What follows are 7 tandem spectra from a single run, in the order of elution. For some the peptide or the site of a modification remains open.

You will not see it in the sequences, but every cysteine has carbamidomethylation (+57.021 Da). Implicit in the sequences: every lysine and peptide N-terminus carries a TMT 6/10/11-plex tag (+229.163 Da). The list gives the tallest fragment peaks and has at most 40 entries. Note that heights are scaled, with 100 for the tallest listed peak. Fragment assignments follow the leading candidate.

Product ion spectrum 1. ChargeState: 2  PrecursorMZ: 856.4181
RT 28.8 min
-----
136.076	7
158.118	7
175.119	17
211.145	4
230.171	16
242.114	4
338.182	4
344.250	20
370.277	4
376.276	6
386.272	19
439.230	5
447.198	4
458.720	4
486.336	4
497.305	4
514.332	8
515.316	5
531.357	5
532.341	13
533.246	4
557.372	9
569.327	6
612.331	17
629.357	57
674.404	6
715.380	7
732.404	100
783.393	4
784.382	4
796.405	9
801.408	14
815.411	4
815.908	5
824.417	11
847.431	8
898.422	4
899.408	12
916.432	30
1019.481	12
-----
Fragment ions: 175.119 y1 +R; 338.182 y2 +Y; 439.230 y3 +T; 796.405 y6 +PLM[Oxidation]; 386.272 b1 +R; 514.332 b2 +Q; 629.357 b3 +N[Deamidated]; 801.408 b5 +GD; 916.432 b6 +D; 458.720 b6^2; 732.404 y6-64; 847.431 y7-64; 1019.481 y9-64; 497.305 b2-17; 612.331 b3-17; 783.393 b5-18; 784.382 b5-17; 898.422 b6-18; 899.408 b6-17; 486.336 a2; 824.417 parent-64^2; 211.145 internal PL; 136.076 Imm-Y; 230.171 tag ion
Leading candidate: RQN[Deamidated]GDDPLM[Oxidation]TYR
How sure: probable
Alternatives: RQN[Deamidated]GDDP[Oxidation]LMTYR - unlikely
The doubt is over which residue is modified.
PTMs: deamidation on N3 and oxidation on M9; Molecular formula: C68[13C]4H115N20[15N]O25S; Precursor error: +1.1 ppm; Backbone bonds with an ion: 8 of 11; From protein: Prelamin-A/C (Lmna, P48678)

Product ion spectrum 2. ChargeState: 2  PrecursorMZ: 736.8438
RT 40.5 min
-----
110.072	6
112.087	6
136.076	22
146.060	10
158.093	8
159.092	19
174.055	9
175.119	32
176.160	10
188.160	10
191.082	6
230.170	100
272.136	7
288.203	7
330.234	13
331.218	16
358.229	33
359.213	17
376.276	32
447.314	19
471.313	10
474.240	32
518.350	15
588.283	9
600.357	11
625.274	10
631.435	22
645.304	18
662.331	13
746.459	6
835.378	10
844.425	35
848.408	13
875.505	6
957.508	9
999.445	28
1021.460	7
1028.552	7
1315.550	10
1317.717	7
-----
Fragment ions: 175.119 y1 +R; 999.445 y8; 359.213 b1 +E; 474.240 b2 +D; 588.283 b4 +GG; 645.304 b5 +G; 835.378 b6 +W[Trp->Kynurenin]; 1021.460 b7 +W; 158.093 y1-17; 272.136 y2-17; 331.218 a1; 112.087 Imm-R-17; 136.076 Imm-Y; 159.092 Imm-W; 230.170 tag ion
Leading candidate: EDGGGW[Trp->Kynurenin]WYNR
How sure: likely
Alternatives: EDGGGWW[Trp->Kynurenin]YNR - unlikely
The doubt is over which residue is modified.
From protein: Fibrinogen beta chain (Fgb, Q8K0E8)

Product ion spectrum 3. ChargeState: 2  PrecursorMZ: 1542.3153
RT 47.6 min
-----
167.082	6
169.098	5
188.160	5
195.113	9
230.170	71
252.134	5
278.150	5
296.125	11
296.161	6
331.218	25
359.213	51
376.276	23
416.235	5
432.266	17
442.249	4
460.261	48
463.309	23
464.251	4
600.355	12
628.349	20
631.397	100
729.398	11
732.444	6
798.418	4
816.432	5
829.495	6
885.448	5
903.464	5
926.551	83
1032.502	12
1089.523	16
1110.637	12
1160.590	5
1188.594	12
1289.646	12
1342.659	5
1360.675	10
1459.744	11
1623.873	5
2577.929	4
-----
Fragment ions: 376.276 y1 +K; 463.309 y2 +S; 631.397 y4 +PA; 732.444 y5 +T; 829.495 y6 +P; 926.551 y7 +P; 1110.637 y9 +PS; 1623.873 y14; 359.213 b1 +E; 460.261 b2 +T; 628.349 b4 +PA; 729.398 b5 +T; 816.432 b6 +S; 903.464 b7 +S; 1032.502 b8 +E; 1089.523 b9 +G; 1188.594 b10 +V; 1289.646 b11 +T; 1360.675 b12 +A; 1459.744 b13 +V; 442.249 b2-18; 798.418 b6-18; 885.448 b7-18; 1342.659 b12-18; 331.218 a1; 432.266 a2; 600.355 a4; 169.098 internal PA; 195.113 internal PP; 278.150 internal PPT-18; 296.161 internal PPT; 464.251 internal PPTPA; 230.170 tag ion
Leading candidate: ETPATSSEGVTAVPSEISPSPPTPASK picked at isotope +1
How sure: confident
PTMs: only the fixed ones; Molecular formula: C128[13C]8H222N30[15N]2O48; Backbone bonds with an ion: 19 of 26; From protein: Nascent polypeptide-associated complex subunit alpha, muscle-specific form (Naca, P70670)

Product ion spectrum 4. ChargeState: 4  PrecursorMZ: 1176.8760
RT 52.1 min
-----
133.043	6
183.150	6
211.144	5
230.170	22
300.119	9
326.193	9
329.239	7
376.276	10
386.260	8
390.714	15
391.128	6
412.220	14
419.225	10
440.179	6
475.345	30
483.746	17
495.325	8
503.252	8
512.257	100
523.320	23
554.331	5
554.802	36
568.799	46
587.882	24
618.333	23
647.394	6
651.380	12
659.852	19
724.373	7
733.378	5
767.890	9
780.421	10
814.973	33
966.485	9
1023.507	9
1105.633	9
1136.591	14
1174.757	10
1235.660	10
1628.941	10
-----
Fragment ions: 376.276 y1 +K; 475.345 y2 +V; 647.394 y4 +GD; 1174.757 y7 +GLK; 587.882 y7^2; 1628.941 y11; 814.973 y11^2; 1105.633 y17^2; 329.239 b1 +V; 386.260 b2 +G; 523.320 b3 +H; 651.380 b4 +Q; 326.193 b4^2; 780.421 b5 +E; 390.714 b5^2; 419.225 b6^2 +G; 966.485 b7 +E; 483.746 b7^2; 1023.507 b8 +G; 512.257 b8^2; 1136.591 b9 +L; 568.799 b9^2; 1235.660 b10 +V; 618.333 b10^2; 733.378 b12^2 +TE; 503.252 b8-18^2; 659.852 b11-18^2; 724.373 b12-18^2; 495.325 a3; 183.150 internal LP-28; 211.144 internal LP; 300.119 internal PSN[Deamidated]; 391.128 internal TEC; 133.043 Imm-C(cam); 230.170 tag ion
Leading candidate: VGHQEGEGLVTECLPSN[Deamidated]GTSVLPLSQGVPQNDGLKGDVK
How sure: probable
PTMs: deamidation on N17; Molecular formula: C194[13C]12H338N51[15N]3O68S; Precursor error: +1.4 ppm; Backbone bonds with an ion: 17 of 38; From protein: Xin actin-binding repeat-containing protein 1 (Xirp1, O70373)

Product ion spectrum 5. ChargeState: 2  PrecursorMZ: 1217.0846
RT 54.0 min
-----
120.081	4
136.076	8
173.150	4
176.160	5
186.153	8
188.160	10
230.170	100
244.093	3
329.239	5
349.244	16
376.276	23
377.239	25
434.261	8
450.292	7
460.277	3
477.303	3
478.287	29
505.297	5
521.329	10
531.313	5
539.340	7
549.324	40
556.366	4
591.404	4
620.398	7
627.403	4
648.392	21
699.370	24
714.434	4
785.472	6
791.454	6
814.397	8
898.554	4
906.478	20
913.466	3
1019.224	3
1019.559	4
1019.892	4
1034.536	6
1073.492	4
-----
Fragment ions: 376.276 y1 +K; 539.340 y2 +Y; 699.370 y3 +C; 814.397 y4 +D; 913.466 y5 +V; 1073.492 y6 +C; 377.239 b1 +F; 478.287 b2 +T; 549.324 b3 +A; 648.392 b4 +V; 791.454 b5 +E[Methyl]; 906.478 b6 +D; 1034.536 b7 +Q; 460.277 b2-18; 531.313 b3-18; 349.244 a1; 450.292 a2; 521.329 a3; 620.398 a4; 244.093 internal DQ; 120.081 Imm-F; 136.076 Imm-Y; 230.170 tag ion
Leading candidate: FTAVE[Methyl]DQYYCVDCYK
How sure: probable
PTMs: methylation on E5; Molecular formula: C104[13C]8H163N21[15N]2O33S2; Precursor error: +4.6 ppm; Backbone bonds with an ion: 13 of 14; From protein: Four and a half LIM domains protein 1 (Fhl1, P97447)

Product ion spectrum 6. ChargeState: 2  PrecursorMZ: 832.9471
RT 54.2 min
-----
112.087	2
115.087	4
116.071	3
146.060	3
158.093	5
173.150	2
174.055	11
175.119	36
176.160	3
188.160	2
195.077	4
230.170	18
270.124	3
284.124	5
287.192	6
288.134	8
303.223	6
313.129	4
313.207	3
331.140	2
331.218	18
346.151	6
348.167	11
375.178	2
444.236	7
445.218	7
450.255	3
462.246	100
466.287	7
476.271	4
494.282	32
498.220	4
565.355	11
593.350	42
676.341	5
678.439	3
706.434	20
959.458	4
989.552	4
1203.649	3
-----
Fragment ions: 175.119 y1 +R; 462.246 y3 +PW[Trp->Kynurenin]; 676.341 y5 +VD; 959.458 y8 +PAD; 331.218 b1 +T; 494.282 b2 +Y; 593.350 b3 +V; 706.434 b4 +L; 989.552 b7 +PAD; 1203.649 b9 +VD; 158.093 y1-17; 348.167 y2-17; 444.236 y3-18; 445.218 y3-17; 476.271 b2-18; 303.223 a1; 466.287 a2; 565.355 a3; 678.439 a4; 284.124 internal PAD; 288.134 internal PW[Trp->Kynurenin]; 498.220 internal PADVD; 112.087 Imm-R-17; 230.170 tag ion
Leading candidate: TYVLPADVDPW[Trp->Kynurenin]R
How sure: probable
PTMs: oxidation to kynurenine on W11; Molecular formula: C74[13C]4H118N17[15N]O22; Precursor error: +1.4 ppm; Backbone bonds with an ion: 7 of 11; From protein: Heat shock protein beta-2 (Hspb2, Q99PR8)

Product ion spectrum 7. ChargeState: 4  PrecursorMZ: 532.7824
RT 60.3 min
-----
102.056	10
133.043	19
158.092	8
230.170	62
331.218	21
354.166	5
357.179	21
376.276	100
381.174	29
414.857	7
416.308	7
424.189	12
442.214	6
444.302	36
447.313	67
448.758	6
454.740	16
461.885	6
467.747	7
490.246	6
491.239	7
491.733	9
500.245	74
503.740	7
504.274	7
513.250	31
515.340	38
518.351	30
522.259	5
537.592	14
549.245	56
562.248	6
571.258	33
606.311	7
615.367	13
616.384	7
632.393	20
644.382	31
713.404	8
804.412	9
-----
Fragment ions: 376.276 y1 +K; 447.313 y2 +A; 518.351 y3 +A; 632.393 y4 +N; 606.311 y9^2; 331.218 b1 +T; 444.302 b2 +I; 515.340 b3 +A; 644.382 b4 +E; 804.412 b5 +C; 615.367 y4-17; 416.308 a2; 616.384 a4; 102.056 Imm-E; 133.043 Imm-C(cam); 230.170 tag ion
Leading candidate: TIAECLADELINAAK with a calcium ion in place of two protons (+37.947 Da); the site is not settled
How sure: probable
From protein: Small ribosomal subunit protein uS7 (Rps5, P97461)

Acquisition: Sampled organism(s): Mus musculus. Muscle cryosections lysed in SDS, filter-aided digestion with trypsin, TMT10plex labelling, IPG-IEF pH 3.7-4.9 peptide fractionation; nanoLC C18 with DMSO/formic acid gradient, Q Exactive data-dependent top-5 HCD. Sample details: strain: C57BL/6 background; material: tibialis anterior muscle; health: mixed: healthy and Duchenne muscular dystrophy models; time: 16 weeks of age; multiplexed genotypes: wild type, mdx, mdx52 (3 mice each); fraction: IEF fraction 29. Digest: trypsin. MS instrument: Q Exactive | fragmentation: HCD.